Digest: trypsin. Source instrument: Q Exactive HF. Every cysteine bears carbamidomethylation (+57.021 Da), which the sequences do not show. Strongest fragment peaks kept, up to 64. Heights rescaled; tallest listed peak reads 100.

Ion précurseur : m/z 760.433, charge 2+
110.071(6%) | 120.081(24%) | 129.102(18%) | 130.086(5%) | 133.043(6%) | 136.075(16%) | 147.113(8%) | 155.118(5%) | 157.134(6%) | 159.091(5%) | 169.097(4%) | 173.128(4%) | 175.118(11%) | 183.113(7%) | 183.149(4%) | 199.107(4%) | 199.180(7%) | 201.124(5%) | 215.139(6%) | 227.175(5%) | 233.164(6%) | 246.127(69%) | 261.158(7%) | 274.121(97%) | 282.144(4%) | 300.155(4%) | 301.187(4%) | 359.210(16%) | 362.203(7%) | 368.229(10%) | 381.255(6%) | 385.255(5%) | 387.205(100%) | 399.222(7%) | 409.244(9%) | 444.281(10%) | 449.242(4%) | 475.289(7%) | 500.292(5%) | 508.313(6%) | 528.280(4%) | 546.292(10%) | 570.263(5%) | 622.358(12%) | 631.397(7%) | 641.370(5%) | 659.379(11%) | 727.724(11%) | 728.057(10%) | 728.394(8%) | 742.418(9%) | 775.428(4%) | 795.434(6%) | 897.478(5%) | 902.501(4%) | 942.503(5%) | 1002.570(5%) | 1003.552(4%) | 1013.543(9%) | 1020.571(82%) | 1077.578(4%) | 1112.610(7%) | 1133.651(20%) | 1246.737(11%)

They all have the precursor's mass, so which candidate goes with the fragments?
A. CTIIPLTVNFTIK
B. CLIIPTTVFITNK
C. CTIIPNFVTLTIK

It is B, CLIIPTTVFITNK. b and y ion matches: 3 for A, 11 for B and 1 for C.

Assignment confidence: 0.99
Explained peaks:
147.113: y1 +K
261.158: y2 +N
362.203: y3 +T
475.289: y4 +I
622.358: y5 +F
1020.571: y9
1133.651: y10 +I
1246.737: y11 +I
274.121: b2 +CL
387.205: b3 +I
500.292: b4 +I
129.102: y1-H2O
130.086: y1-NH3
1002.570: y9-H2O
1003.552: y9-NH3
133.043: a1
246.127: a2
359.210: a3
173.128: int(TV-CO)
183.113: int(TV-H2O)
199.107: int(PT)
199.180: int(LI-CO)
201.124: int(TV)
215.139: int(IT)
227.175: int(LI)
282.144: int(PTT-H2O)
300.155: int(PTT)
399.222: int(PTTV)
449.242: int(TTVF)
546.292: int(PTTVF)
659.379: int(PTTVFI)
120.081: immonium F